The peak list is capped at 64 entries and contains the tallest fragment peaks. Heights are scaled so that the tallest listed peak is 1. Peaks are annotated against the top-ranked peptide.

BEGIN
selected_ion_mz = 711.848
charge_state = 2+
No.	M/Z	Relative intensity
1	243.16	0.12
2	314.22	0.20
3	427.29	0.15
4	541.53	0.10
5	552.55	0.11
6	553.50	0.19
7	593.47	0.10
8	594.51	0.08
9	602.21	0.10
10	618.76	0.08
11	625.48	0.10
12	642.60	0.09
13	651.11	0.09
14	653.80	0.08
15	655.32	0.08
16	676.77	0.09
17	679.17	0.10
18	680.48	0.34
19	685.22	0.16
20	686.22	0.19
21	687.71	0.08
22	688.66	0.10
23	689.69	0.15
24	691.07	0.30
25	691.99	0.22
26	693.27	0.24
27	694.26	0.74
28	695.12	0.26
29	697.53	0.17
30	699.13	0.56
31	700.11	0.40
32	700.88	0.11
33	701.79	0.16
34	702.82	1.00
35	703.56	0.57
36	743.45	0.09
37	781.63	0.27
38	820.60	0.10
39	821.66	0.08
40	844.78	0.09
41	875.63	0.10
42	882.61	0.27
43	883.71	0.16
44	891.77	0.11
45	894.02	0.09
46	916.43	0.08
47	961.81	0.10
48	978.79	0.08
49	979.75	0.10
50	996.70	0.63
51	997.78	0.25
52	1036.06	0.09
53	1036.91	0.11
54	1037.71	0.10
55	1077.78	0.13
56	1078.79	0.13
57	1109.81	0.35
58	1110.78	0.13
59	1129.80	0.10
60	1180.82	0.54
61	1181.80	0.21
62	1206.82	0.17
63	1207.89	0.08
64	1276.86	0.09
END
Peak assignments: 680.48 [y6], 781.63 [y7], 882.61 [y8], 996.70 [y9], 1109.81 [y10], 1180.82 [y11], 655.32 [y12 2+], 314.22 [b3], 427.29 [b4], 541.53 [b5], 642.60 [b6], 743.45 [b7], 1129.80 [b11], 1276.86 [b12], 978.79 [y9-H2O], 625.48 [b6-NH3], 702.82 [precursor-H2O 2+], 883.71 [y8 M+1], 997.78 [y9 M+1], 1110.78 [y10 M+1], 1181.80 [y11 M+1]
Peptide call: NQALNTTN[Deamidated]GDVFK - 90%
Modifications: deamidation on N8
Chemical formula: C60H95N17O23
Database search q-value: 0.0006
Neutral mass: 1421.681 Da

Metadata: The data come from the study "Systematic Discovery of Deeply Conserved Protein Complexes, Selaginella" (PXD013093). The sample was taken from Selaginella moellendorffii. Sample conditions: run type: fraction series; material: green tissue; extract: native protein extract, size exclusion chromatography; fraction: SEC fraction 23. Proteolytic enzyme: trypsin. The spectra were recorded on Orbitrap Fusion Lumos. MS2 resolution: low (0.5 m/z tolerance).